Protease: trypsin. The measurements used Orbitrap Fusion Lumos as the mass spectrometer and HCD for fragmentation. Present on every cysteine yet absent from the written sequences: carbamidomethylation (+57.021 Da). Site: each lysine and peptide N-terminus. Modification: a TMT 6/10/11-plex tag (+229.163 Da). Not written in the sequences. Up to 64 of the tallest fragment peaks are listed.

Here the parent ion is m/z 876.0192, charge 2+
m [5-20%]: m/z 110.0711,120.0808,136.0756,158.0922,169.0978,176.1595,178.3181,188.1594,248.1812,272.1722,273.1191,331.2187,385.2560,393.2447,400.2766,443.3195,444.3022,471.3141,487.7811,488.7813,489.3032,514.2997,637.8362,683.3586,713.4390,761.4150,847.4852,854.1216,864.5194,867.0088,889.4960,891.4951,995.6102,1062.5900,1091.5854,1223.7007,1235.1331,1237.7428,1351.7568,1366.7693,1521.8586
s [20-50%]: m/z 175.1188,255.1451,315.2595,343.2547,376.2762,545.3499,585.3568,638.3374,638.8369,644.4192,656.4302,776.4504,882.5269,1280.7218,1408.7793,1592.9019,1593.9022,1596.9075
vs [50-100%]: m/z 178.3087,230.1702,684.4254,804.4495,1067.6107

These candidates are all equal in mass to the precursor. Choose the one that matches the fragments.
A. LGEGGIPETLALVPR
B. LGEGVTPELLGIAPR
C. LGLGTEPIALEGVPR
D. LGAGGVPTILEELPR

Pick D, LGAGGVPTILEELPR.

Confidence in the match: 99%
Peaks accounted for:
* 175.12 = y1
* 272.17 = y2
* 385.26 = y3
* 514.30 = y4
* 1067.61 = y9
* 1223.70 = y11
* 1280.72 = y12
* 1351.76 = y13
* 1408.78 = y14
* 343.25 = b1
* 400.28 = b2
* 471.31 = b3
* 585.36 = b5
* 684.43 = b6
* 882.53 = b8
* 995.61 = b9
* 1237.74 = b11
* 1366.77 = b12
* 158.09 = y1-NH3
* 255.15 = y2-NH3
* 864.52 = b8-H2O
* 315.26 = a1
* 443.32 = a3
* 656.43 = a6
* 867.01 = prec-H2O++
* 683.36 = internal PTILEE
* 230.17 = tag ion